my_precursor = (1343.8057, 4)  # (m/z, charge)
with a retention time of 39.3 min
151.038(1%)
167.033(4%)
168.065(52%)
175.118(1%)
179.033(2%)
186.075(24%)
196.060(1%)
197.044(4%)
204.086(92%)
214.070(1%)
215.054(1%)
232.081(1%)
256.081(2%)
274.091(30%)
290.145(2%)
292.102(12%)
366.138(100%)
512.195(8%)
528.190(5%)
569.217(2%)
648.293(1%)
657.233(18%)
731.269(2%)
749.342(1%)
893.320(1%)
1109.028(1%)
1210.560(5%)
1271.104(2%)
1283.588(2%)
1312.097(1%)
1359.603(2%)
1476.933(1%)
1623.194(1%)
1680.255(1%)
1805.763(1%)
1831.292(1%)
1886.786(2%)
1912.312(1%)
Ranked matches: unknown
Neutral mass: 5371.194 Da

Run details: Proteins were proteolysed with trypsin. Peptides were fragmented with HCD.